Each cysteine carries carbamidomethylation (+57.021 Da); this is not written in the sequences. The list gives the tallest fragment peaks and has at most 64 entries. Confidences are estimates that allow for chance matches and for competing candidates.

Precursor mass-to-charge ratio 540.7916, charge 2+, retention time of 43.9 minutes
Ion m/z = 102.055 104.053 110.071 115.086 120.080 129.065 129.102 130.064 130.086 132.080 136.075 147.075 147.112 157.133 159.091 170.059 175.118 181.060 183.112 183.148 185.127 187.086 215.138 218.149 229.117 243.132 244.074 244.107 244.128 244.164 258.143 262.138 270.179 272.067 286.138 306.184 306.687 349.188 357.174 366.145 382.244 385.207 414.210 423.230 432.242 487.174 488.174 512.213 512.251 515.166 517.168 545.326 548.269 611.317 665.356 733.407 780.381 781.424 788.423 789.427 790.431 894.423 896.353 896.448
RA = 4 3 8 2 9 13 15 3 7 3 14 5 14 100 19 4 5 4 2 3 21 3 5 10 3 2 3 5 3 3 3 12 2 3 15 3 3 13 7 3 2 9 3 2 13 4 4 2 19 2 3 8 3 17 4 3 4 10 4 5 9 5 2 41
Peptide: AIDGIVYMAK
Certainty: 99%
Modifications: none | Calculated monoisotopic mass: 1079.5685 Da | Precursor mass error: +0.1 ppm | Bond coverage: 8 of 9 | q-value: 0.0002
Fragment ions: 104.05 is immonium M, 129.10 is y1-H2O, 130.09 is y1-NH3, 136.08 is immonium Y, 147.11 is y1, 157.13 is a2, 185.13 is b2, 218.15 is y2, 229.12 is internal-ID, 270.18 is internal-GIV, 286.14 is internal-IDG, 349.19 is y3, 357.17 is b4, 366.15 is internal-YMA, 385.21 is internal-DGIV, 512.25 is y4, 611.32 is y5, 781.42 is y7, 896.45 is y8

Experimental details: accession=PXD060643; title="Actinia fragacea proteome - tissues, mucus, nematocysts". Sample origin: Actinia fragacea. Conditions of this sample: extract: SDT buffer protein extract, trypsin digest. The peptides come from proteins digested with trypsin. Mass spectrometer: Q Exactive HF.